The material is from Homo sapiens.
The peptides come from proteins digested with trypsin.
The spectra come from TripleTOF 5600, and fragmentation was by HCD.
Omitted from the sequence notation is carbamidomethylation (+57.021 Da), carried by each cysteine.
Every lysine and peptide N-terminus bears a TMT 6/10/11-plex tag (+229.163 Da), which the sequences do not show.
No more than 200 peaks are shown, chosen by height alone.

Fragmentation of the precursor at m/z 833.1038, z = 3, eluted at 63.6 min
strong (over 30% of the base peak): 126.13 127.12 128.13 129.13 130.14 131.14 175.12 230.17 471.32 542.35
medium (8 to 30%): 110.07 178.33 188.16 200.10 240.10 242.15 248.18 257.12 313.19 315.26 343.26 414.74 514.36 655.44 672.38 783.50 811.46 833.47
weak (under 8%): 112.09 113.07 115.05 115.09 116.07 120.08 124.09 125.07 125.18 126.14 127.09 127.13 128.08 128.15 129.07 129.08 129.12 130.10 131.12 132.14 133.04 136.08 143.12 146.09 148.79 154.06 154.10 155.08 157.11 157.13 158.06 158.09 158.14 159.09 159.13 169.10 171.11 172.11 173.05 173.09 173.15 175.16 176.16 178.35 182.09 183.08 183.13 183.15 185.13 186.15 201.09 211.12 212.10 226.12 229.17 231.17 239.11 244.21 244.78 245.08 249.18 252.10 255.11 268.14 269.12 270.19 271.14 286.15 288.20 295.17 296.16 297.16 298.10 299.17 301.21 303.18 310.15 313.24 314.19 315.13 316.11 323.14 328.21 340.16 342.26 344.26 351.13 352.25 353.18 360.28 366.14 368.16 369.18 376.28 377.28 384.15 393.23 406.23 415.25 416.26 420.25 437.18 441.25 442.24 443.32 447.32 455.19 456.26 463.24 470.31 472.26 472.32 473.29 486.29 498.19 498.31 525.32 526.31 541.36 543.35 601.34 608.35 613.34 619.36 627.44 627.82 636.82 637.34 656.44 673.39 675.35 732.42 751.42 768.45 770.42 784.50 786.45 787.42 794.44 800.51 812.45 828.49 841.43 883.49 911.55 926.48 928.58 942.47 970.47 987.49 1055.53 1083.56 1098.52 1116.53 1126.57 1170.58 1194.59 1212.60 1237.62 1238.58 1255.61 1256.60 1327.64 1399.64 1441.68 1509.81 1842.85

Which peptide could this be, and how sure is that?
1. IQALQQQADEAEDRAQGLQR (0.99)

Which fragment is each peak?
y1 175.12; y2 303.18; y3 416.26; y4 473.29; y5 601.34; y6 672.38; y7 828.49; y7++ 414.74; y8++ 472.26; y11++ 636.82; b1 343.26; b2 471.32; b3 542.35; b4 655.44; b5 783.50; b6 911.55; y1-H2O 157.11; y1-NH3 158.09; y2-NH3 286.15; y4-NH3 456.26; y7-NH3 811.46; y8-NH3 926.48; y9-NH3 1055.53; y10-NH3 1126.57; y11-NH3 1255.61; y11-H2O++ 627.82; y13-NH3 1441.68; b3-NH3 525.32; a1 315.26; a2 443.32; a3 514.36; a4 627.44; GL-CO internal 143.12; AL-CO internal 157.13; GL internal 171.11; QA-CO internal 172.11; EA-CO internal 173.09; EA-H2O internal 183.08; AL internal 185.13; QA internal 200.10; EA internal 201.09; LQ internal 242.15; DE internal 245.08; QQ internal 257.12; ADE-H2O internal 298.10; QGL internal 299.17; QAL internal 313.19; QAD internal 315.13; ADE internal 316.11; QALQ internal 441.25; immonium R-NH3 112.09; intact tag 230.17; tag reporter 126.13; tag reporter 127.12; tag reporter 127.13; tag reporter 128.13; tag reporter 129.13; tag reporter 130.14; tag reporter 131.14; tag reporter M+1 132.14; intact tag M+1 231.17; QAL internal M+1 314.19; y7++ M+1 415.25; b2 M+1 472.32; b3 M+1 543.35; b4 M+1 656.44; y6 M+1 673.39; b5 M+1 784.50; y7-NH3 M+1 812.45